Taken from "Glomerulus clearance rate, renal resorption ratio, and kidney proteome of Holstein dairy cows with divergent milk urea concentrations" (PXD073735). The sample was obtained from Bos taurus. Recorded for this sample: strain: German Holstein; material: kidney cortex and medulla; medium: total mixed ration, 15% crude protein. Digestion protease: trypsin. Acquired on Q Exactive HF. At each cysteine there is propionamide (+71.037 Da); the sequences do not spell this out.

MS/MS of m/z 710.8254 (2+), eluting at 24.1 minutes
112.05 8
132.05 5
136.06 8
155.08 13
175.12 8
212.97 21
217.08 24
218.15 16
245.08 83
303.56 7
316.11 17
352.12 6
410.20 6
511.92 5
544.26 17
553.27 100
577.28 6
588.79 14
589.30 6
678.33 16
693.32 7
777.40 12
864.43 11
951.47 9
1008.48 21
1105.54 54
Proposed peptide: DEAPGSSVTTEEAK
Match confidence: 0.99
Chemical formula: C57H93N15O27 | Theoretical neutral mass: 1419.6365 Da | Bonds covered: 9 of 13 | Measured neutral mass: 1419.636 Da
Identified fragments:
112.05 8 ?
132.05 5 ?
136.06 8 ?
155.08 13 int(PG)
175.12 8 ?
212.97 21 ?
217.08 24 a2
218.15 16 y2
245.08 83 b2
303.56 7 ?
316.11 17 b3
352.12 6 ?
410.20 6 ?
511.92 5 ?
544.26 17 y11-H2O²⁺
553.27 100 y11²⁺
577.28 6 y5
588.79 14 y12²⁺
589.30 6 ?
678.33 16 y6
693.32 7 ?
777.40 12 y7
864.43 11 y8
951.47 9 y9
1008.48 21 y10
1105.54 54 y11